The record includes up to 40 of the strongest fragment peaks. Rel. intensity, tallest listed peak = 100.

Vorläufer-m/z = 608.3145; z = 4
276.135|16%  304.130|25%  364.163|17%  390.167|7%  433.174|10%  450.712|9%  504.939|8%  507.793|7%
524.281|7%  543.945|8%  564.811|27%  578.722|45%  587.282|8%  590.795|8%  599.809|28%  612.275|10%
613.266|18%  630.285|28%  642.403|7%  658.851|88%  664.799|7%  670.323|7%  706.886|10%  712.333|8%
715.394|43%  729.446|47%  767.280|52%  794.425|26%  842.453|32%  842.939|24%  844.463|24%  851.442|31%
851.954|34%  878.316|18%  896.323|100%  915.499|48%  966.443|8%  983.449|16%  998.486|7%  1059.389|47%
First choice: [+43.0058]-KGTENGVNGTLTSNVADSPRNKK 99%
Molecular formula: C98H168N34O38
Matched intensity: 55%
Cleavages seen: 12 of 22
Measured neutral mass: 2429.229 Da
Residues the ladder does not order: K1-G6, T12-S13, P19-K23
Interpreted peaks:
276.135|16%(?)  304.130|25%(?)  364.163|17%(?)  390.167|7%(?)  433.174|10%(?)  450.712|9%(b_9++)  504.939|8%(?)  507.793|7%(y_9++)
524.281|7%(?)  543.945|8%(?)  564.811|27%(y_10++)  578.722|45%(?)  587.282|8%(?)  590.795|8%(?)  599.809|28%(y_11-NH3++)  612.275|10%(b_6-H2O)
613.266|18%(b_6-NH3)  630.285|28%(b_6)  642.403|7%(y_5)  658.851|88%(y_12++)  664.799|7%(?)  670.323|7%(?)  706.886|10%(y_13-NH3++)  712.333|8%(b_7-NH3)
715.394|43%(y_13++)  729.446|47%(y_6)  767.280|52%(?)  794.425|26%(y_15++)  842.453|32%(y_16-H2O++)  842.939|24%(y_16-NH3++)  844.463|24%(y_7)  851.442|31%(y_16++)
851.954|34%(?)  878.316|18%(?)  896.323|100%(?)  915.499|48%(y_8)  966.443|8%(?)  983.449|16%(b_10-H2O)  998.486|7%(?)  1059.389|47%(?)

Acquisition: The sample comes from Homo sapiens. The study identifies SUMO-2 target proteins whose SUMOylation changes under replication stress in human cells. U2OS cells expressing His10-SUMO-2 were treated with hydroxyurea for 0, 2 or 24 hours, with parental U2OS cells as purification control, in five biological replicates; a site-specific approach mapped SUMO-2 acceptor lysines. Recorded for this sample: strain: U2OS; treatment: untreated; time: 0 h; extract: His10-SUMO-2 conjugate purification (denaturing). Digestion enzyme: trypsin. Fragmentation type: HCD.